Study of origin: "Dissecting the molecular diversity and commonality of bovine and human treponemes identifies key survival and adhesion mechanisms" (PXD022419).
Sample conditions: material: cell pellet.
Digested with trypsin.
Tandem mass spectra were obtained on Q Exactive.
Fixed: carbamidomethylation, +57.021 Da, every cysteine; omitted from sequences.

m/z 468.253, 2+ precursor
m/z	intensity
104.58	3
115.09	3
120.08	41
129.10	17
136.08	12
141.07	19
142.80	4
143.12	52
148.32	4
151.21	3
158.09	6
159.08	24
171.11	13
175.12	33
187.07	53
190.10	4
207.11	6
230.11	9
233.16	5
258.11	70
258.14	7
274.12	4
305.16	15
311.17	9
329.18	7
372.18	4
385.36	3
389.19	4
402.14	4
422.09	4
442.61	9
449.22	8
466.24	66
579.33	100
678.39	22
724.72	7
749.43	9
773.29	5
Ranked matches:
1. ADAVIGSFR - 99%
Molecular formula: C41H66N12O13
Explained intensity: 79%
Bond coverage: 5 of 8
Precursor neutral mass: 934.491 Da
Assignments: 175.12 [y1] | 466.24 [y4] | 579.33 [y5] | 678.39 [y6] | 749.43 [y7] | 187.07 [b2] | 258.11 [b3] | 158.09 [y1-NH3] | 305.16 [y2-NH3] | 449.22 [y4-NH3] | 159.08 [a2] | 230.11 [a3] | 143.12 [int AV-CO] | 171.11 [int AV] | 258.14 [int IGS] | 120.08 [imm. F]